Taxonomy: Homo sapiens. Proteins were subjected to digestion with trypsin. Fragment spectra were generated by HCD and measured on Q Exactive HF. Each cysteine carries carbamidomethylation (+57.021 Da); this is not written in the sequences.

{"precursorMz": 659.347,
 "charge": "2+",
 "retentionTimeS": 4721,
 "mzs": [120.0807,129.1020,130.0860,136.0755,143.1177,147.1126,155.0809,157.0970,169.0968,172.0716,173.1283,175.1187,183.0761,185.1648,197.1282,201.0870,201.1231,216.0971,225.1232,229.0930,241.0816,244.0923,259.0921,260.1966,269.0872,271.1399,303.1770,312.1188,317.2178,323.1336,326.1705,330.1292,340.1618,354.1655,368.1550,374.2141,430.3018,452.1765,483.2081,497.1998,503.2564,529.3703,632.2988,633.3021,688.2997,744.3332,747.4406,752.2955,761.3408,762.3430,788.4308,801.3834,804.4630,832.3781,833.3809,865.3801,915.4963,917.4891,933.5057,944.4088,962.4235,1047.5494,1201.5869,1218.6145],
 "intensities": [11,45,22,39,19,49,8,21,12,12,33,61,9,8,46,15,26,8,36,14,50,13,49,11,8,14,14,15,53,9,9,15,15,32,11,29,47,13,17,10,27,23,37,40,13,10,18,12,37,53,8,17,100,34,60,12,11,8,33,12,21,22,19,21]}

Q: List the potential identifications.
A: VGNNEGSMVLGLK
Match probability: 99%

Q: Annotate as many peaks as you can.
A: a2+ 129.1020 | y1-NH3+ 130.0860 | y1+ 147.1126 | b2+ 157.0970 | y2+ 260.1966 | b3+ 271.1399 | y3+ 317.2178 | b4-NH3+ 368.1550 | y4+ 430.3018 | b5-NH3+ 497.1998 | y5+ 529.3703 | y7+ 747.4406 | y8+ 804.4630 | y9-H2O+ 915.4963 | y9+ 933.5057 | y10+ 1047.5494 | y12-NH3+ 1201.5869 | y12+ 1218.6145